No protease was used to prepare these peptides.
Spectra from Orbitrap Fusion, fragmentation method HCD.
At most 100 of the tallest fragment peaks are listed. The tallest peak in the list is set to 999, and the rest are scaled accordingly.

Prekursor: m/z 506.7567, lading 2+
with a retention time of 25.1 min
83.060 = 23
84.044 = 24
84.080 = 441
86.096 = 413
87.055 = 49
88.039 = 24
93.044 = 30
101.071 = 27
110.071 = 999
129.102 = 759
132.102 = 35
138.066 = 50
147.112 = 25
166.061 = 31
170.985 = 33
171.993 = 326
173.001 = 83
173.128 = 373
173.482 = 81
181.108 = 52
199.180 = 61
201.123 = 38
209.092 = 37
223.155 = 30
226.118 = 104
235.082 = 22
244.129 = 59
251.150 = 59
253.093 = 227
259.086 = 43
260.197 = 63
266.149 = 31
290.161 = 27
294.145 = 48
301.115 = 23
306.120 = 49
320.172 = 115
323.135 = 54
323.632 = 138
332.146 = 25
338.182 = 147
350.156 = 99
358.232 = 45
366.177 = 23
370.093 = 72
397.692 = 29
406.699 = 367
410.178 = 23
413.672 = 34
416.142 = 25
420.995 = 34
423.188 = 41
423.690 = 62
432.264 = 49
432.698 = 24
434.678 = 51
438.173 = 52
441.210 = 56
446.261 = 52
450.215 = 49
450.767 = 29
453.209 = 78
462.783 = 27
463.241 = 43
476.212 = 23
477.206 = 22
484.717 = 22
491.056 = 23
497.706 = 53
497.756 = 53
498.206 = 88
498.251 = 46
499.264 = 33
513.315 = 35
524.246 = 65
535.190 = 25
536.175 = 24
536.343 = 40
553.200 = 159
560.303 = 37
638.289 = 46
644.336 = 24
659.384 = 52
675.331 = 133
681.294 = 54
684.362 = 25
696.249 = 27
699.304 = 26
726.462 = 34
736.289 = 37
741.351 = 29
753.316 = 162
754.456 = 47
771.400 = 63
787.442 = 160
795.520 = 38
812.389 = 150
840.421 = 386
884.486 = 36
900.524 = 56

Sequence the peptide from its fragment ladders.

The uncharged mass of the precursor at m/z 506.7567 (2+) is 1011.499 Da.

Start at 19.018 (water plus a proton) and follow the y series from the C-terminus:
y1 132.102: +113.084 = L/I
y2 260.197: +128.095 = K
y 560.303: +300.106 = a gap that fits H + Y, or N + W (order open)
y 675.331: +115.028 = D
y 812.389: +137.058 = H
The whole peptide (MH+) lies 200.12 above the last y ion, matching a gap that fits L/I + S, or T + V (order open)

b series, read from the N-terminus, starting from a proton (1.007):
b2 201.123: +200.116 = a gap that fits L/I + S, or T + V (order open)
b3 338.182: +137.059 = H
b4 453.209: +115.027 = D
b5 524.246: +71.037 = A
b6 638.289: +114.043 = N
b7 753.316: +115.027 = D
Spacing between the final b ion and MH+ minus water: 241.18 = a gap that fits K + L/I (order open)

Putting the steps together: [200.116]HDANDKL. This is not a full sequence. I and L are not distinguished.

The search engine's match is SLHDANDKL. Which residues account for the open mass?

- SL: calculated 200.116, observed 200.116
The whole peptide comes to 1011.499 Da, against 1011.499 measured.

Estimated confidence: 0.99
Explained peaks: 84.080 -> Imm-K-NH3, 86.096 -> Imm-L/I, 87.055 -> Imm-N, 88.039 -> Imm-D, 110.071 -> Imm-H, 132.102 -> y1+, 173.128 -> a2+, 201.123 -> b2+, 260.197 -> y2+, 301.115 -> internal-DAN, 320.172 -> b3-H2O+, 338.182 -> b3+, 366.177 -> internal-LHD, 397.692 -> y7-H2O++, 406.699 -> y7++, 416.142 -> internal-DAND, 432.698 -> b8-NH3++, 438.173 -> internal-HDAN, 441.210 -> b8++, 453.209 -> b4+, 463.241 -> y8++, 497.756 -> precursor-H2O++, 524.246 -> b5+, 560.303 -> y5+, 638.289 -> b6+, 675.331 -> y6+, 736.289 -> b7-NH3+, 753.316 -> b7+, 812.389 -> y7+